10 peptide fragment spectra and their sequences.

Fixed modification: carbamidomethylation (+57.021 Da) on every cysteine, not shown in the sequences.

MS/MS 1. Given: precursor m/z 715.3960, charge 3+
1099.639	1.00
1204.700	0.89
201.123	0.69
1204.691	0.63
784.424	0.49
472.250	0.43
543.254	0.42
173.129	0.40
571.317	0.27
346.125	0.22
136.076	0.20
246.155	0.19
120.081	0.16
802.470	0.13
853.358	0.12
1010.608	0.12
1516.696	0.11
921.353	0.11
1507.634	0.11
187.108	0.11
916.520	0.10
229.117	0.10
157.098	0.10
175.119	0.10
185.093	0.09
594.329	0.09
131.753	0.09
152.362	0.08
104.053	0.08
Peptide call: NGEDALQVLPPLLNVVPEAR [probable, 90%]
Fragment assignments: 175.119 -> y1 | 246.155 -> y2 | 472.250 -> y4 | 571.317 -> y5 | 784.424 -> y7 | 1010.608 -> y9 | 1204.700 -> y11

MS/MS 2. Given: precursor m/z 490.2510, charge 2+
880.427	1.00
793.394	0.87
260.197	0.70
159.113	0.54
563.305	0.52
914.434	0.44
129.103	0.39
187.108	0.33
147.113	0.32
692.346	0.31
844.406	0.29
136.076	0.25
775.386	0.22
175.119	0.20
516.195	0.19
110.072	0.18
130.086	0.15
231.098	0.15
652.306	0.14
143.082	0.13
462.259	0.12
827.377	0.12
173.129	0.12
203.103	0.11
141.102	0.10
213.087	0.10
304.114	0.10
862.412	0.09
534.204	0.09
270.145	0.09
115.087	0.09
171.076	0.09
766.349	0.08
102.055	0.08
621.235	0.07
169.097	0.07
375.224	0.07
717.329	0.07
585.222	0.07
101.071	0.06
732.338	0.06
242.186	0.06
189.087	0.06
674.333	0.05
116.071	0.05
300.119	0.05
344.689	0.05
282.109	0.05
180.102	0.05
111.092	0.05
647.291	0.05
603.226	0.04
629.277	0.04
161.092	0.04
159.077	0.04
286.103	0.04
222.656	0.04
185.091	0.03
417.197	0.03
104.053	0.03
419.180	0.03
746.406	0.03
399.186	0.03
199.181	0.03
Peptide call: VSTETSDIK [confident, 99%]
Fragment assignments: 102.055 -> imm E | 129.103 -> y1-H2O | 130.086 -> y1-NH3 | 147.113 -> y1 | 159.113 -> a2 | 161.092 -> int(ST-CO) | 169.097 -> b2-H2O | 171.076 -> int(ST-H2O) | 187.108 -> b2 | 189.087 -> int(ST) | 203.103 -> int(TE-CO) | 213.087 -> int(TE-H2O) | 231.098 -> int(TE) | 242.186 -> y2-H2O | 260.197 -> y2 | 270.145 -> b3-H2O | 286.103 -> int(TSD-H2O) | 304.114 -> int(TSD) | 375.224 -> y3 | 399.186 -> b4-H2O | 417.197 -> b4 | 419.180 -> int(STET) | 462.259 -> y4 | 563.305 -> y5 | 674.333 -> y6-H2O | 692.346 -> y6 | 775.386 -> y7-H2O | 793.394 -> y7 | 862.412 -> y8-H2O | 880.427 -> y8

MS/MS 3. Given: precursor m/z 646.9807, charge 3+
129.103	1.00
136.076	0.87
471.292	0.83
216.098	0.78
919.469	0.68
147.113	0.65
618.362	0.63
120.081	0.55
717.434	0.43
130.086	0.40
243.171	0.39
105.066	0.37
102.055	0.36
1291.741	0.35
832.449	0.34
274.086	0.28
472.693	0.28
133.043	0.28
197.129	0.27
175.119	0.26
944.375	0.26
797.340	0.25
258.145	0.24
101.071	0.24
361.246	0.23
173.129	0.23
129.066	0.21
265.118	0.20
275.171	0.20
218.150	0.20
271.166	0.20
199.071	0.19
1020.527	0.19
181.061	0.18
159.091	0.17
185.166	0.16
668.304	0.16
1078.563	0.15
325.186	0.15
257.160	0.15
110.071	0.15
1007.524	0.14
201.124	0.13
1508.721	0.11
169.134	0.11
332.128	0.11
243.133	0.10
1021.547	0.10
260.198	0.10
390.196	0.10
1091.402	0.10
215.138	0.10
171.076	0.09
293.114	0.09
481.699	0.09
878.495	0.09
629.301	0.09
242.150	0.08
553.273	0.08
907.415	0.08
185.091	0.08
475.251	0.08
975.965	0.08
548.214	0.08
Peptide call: EGDLRDEM[Oxidation]M[Oxidation]LVFPVQK [probable, 90%]
Fragment assignments: 101.071 -> imm Q | 102.055 -> a1 | 120.081 -> imm F | 129.103 -> y1-H2O | 130.086 -> y1-NH3 | 147.113 -> y1 | 257.160 -> y2-H2O | 258.145 -> y2-NH3 | 275.171 -> y2 | 325.186 -> int(PVQ) | 471.292 -> y4 | 472.693 -> b8-H2O++ | 481.699 -> b8++ | 548.214 -> int(RDEM[Oxidation]) | 553.273 -> b5-H2O | 618.362 -> y5 | 668.304 -> b6-H2O | 717.434 -> y6 | 797.340 -> b7-H2O | 944.375 -> b8-H2O | 1091.402 -> b9-H2O

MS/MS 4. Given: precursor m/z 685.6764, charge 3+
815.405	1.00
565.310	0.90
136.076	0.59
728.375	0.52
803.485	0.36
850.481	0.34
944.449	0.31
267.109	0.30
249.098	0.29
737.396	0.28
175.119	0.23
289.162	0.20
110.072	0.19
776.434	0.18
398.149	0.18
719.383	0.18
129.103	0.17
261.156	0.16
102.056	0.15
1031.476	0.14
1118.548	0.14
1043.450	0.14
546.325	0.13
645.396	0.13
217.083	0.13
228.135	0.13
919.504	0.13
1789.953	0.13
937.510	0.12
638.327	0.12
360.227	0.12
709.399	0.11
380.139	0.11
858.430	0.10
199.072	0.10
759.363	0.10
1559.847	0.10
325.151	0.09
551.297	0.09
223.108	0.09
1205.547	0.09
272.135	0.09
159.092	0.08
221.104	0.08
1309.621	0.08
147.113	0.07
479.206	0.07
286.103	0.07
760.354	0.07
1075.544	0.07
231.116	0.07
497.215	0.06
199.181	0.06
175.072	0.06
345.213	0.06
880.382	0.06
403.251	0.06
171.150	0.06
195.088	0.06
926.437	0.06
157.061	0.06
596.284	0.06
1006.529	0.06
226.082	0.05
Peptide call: GSIGVHSVISSSESYYINR [confident, 99%]
Fragment assignments: 102.056 -> imm E | 110.072 -> imm H | 136.076 -> imm Y | 157.061 -> int(SS-H2O) | 175.072 -> int(SS) | 175.119 -> y1 | 199.072 -> int(SE-H2O) | 217.083 -> int(SE) | 228.135 -> int(IN) | 272.135 -> y2-NH3 | 289.162 -> y2 | 551.297 -> b6 | 565.310 -> y4 | 638.327 -> b7 | 709.399 -> a8 | 719.383 -> b8-H2O | 728.375 -> y5 | 737.396 -> b8 | 815.405 -> y6 | 850.481 -> b9 | 919.504 -> b10-H2O | 926.437 -> y7-H2O | 937.510 -> b10 | 944.449 -> y7 | 1006.529 -> b11-H2O | 1031.476 -> y8 | 1205.547 -> y10

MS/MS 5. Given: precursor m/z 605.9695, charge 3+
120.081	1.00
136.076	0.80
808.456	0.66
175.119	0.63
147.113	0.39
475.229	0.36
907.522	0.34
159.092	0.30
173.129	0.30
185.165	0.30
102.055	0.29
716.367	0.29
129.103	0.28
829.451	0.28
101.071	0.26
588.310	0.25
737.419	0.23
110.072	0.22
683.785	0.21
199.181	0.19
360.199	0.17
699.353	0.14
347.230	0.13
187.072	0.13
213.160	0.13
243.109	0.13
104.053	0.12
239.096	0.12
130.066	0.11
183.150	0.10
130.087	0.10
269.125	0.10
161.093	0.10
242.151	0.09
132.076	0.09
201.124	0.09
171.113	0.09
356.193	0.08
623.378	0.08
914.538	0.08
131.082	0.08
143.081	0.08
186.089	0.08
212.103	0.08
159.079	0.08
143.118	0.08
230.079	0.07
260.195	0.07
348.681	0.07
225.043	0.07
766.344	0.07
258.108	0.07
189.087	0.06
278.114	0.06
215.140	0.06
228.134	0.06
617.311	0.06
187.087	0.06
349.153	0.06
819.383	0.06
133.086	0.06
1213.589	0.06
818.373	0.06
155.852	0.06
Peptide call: STDAYEELVANYISLK [confident, 99%]
Fragment assignments: 102.055 -> imm E | 129.103 -> y1-H2O | 130.087 -> y1-NH3 | 136.076 -> imm Y | 147.113 -> y1 | 161.093 -> a2 | 189.087 -> b2 | 260.195 -> y2 | 347.230 -> y3 | 349.153 -> int(ANY) | 623.378 -> y5 | 737.419 -> y6 | 808.456 -> y7 | 907.522 -> y8

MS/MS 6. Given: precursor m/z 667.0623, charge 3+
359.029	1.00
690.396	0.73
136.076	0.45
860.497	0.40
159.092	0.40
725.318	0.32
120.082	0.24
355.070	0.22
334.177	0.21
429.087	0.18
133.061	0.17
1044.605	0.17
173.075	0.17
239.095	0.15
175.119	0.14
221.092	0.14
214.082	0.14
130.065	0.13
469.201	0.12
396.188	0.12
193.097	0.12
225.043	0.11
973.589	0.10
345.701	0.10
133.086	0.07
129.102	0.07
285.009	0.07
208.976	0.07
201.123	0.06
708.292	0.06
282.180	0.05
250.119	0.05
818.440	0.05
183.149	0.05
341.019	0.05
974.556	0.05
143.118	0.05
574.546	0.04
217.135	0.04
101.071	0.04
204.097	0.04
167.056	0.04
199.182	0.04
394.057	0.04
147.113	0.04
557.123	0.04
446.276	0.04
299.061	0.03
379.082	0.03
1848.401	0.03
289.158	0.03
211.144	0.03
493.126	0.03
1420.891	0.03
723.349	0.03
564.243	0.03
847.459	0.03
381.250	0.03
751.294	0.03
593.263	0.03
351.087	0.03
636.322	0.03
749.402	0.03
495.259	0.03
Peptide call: GYIIGAPLAVALGIPFVTAR [probable, 90%]
Fragment assignments: 120.082 -> imm F | 136.076 -> imm Y | 175.119 -> y1 | 193.097 -> a2 | 221.092 -> b2 | 282.180 -> int(APL) | 334.177 -> b3 | 345.701 -> y6++ | 381.250 -> int(PLAV) | 446.276 -> y4 | 690.396 -> y6 | 860.497 -> y8 | 973.589 -> y9

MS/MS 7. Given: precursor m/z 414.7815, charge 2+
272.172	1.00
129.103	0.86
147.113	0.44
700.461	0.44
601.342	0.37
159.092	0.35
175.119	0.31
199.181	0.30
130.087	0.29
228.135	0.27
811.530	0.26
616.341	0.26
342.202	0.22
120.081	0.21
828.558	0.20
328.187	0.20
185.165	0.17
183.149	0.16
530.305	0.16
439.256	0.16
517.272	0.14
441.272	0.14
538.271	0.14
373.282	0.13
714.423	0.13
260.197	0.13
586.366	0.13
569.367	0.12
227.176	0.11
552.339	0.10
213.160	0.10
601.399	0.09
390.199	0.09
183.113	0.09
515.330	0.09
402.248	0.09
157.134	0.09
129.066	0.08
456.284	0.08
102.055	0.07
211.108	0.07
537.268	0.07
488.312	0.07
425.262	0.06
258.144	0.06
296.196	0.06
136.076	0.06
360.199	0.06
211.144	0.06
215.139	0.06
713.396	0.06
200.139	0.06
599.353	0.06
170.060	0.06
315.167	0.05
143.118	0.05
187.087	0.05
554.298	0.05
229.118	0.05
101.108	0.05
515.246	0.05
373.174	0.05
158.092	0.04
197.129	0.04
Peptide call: KVLDLIK [confident, 99%]
Fragment assignments: 101.108 -> a1 | 129.103 -> y1-H2O | 130.087 -> y1-NH3 | 147.113 -> y1 | 211.144 -> b2-NH3 | 260.197 -> y2 | 328.187 -> int(VLD) | 342.202 -> int(LDL) | 373.282 -> y3 | 439.256 -> b4-NH3 | 441.272 -> int(VLDL) | 456.284 -> b4 | 488.312 -> y4 | 552.339 -> b5-NH3 | 569.367 -> b5 | 601.399 -> y5 | 700.461 -> y6 | 828.558 -> precursor

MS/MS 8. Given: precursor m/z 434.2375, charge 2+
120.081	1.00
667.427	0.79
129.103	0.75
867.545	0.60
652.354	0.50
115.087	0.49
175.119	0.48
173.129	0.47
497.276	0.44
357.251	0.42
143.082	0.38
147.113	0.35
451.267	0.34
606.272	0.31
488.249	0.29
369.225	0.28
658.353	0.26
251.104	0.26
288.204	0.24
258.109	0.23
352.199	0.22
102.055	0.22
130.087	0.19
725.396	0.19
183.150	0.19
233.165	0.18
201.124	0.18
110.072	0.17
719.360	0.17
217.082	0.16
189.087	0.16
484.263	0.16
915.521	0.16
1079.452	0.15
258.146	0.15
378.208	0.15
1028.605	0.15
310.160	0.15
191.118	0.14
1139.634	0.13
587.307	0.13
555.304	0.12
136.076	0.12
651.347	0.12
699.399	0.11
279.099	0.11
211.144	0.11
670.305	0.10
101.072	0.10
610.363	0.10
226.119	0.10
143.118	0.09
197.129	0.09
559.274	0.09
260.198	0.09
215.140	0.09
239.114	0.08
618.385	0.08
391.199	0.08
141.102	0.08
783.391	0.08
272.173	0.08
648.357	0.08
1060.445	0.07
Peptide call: AADLPQPR [probable, 95%]
Fragment assignments: 101.072 -> imm Q | 115.087 -> a2 | 143.082 -> b2 | 175.119 -> y1 | 258.109 -> b3 | 272.173 -> y2 | 610.363 -> y5 | 725.396 -> y6

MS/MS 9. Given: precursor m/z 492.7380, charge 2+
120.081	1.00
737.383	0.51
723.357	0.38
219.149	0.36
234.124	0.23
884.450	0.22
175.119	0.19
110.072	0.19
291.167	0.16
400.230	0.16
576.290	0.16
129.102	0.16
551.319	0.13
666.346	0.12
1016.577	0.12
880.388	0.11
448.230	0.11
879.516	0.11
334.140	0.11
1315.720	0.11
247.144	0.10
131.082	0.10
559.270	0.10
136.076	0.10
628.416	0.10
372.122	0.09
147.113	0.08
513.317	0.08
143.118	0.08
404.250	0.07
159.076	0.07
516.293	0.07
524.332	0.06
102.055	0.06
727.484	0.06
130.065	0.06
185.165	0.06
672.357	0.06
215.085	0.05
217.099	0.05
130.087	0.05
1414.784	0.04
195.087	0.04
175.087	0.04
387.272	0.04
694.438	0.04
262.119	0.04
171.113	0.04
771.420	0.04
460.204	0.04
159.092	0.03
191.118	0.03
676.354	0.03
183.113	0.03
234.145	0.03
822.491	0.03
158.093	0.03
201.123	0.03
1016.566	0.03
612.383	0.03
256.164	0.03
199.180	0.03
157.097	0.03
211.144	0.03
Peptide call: NFFQSWR [probable, 90%]
Fragment assignments: 120.081 -> imm F | 158.093 -> y1-NH3 | 159.092 -> imm W | 175.119 -> y1 | 234.124 -> a2 | 262.119 -> b2 | 448.230 -> y3 | 576.290 -> y4 | 723.357 -> y5

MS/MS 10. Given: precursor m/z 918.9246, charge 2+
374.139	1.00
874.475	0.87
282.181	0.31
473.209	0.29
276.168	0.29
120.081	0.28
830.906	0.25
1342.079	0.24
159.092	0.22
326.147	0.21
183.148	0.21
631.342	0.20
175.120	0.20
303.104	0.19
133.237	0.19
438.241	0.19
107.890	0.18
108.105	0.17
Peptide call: [Acetyl]-MEAVVYEIEQDPDTR [probable, 90%]
Fragment assignments: 175.120 -> y1 | 276.168 -> y2 | 303.104 -> b2 | 374.139 -> b3 | 473.209 -> b4

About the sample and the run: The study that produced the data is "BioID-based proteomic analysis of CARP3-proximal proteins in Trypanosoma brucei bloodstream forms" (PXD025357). Organism(s): Trypanosoma brucei. The enzyme used for digestion was trypsin. Instrument for these spectra: Q Exactive. Fragment peaks have been charge-reduced to 1+ wherever their charge could be determined.